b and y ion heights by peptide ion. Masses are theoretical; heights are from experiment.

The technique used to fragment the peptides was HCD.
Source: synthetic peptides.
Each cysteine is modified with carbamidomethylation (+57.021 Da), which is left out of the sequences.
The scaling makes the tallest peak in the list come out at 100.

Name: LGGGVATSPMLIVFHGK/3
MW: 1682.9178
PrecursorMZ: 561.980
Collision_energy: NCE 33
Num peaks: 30
147.113 30 y1
171.113 59 b2
204.134 28 y2
228.134 21 b3
285.156 25 b4
341.193 61 y3
350.711 6 y6^2
384.224 14 b5
407.253 5 y7^2
472.773 4 y8^2
488.262 76 y4
521.299 94 y9^2
556.309 19 b7
564.815 33 y10^2
587.330 100 y5
615.339 9 y11^2
643.341 17 b8
650.858 27 y12^2
700.414 95 y6
740.394 8 b9
757.413 5 y15^2
785.924 10 y16^2
813.498 67 y7
871.434 19 b10
944.539 29 y8
984.518 7 b11
1041.591 86 y9
1128.623 37 y10
1229.671 26 y11
1300.708 19 y12

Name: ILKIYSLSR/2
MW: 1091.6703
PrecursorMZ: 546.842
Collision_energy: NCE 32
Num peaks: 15
175.119 6 y1
227.175 14 b2
262.151 2 y2
355.270 9 b3
375.235 3 y3
433.758 72 y7^2
462.267 17 y4
468.354 18 b4
490.300 22 y8^2
625.330 100 y5
631.418 1 b5
718.450 1 b6
738.414 99 y6
866.509 65 y7
979.594 8 y8

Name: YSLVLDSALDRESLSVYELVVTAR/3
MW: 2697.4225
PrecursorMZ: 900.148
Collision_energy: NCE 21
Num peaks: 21
246.156 26 y2
347.204 26 y3
446.272 35 y4
463.255 31 b4
545.341 32 y5
576.339 21 b5
658.425 25 y6
691.366 23 b6
725.365 38 b13^2
787.467 33 y7
811.449 30 y14^2
825.423 39 b15^2
950.531 92 y8
1004.539 27 y18^2
1021.010 32 b18^2
1049.599 48 y9
1077.546 33 b10
1077.552 33 b19^2
1118.595 100 y20^2
1136.631 34 y10
1233.647 36 b11

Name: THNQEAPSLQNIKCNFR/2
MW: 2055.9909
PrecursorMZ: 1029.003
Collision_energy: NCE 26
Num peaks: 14
239.114 34 b2
353.157 14 b3
481.215 25 b4
596.261 13 y4
610.258 57 b5
681.295 96 b6
724.356 12 y5
909.949 100 y15^2
978.464 31 b9
978.479 31 y16^2
1079.542 13 y8
1333.650 14 b12
1376.710 95 y11
1447.747 48 y12

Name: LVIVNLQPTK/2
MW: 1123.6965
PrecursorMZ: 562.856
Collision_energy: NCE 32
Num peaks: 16
147.113 11 y1
213.160 97 b2
248.160 4 y2
326.244 19 b3
345.213 66 y3
400.237 1 y7^2
425.312 2 b4
456.779 2 y8^2
473.272 7 y4
539.355 2 b5
586.356 11 y5
652.439 2 b6
700.399 61 y6
799.467 65 y7
912.551 100 y8
1011.620 7 y9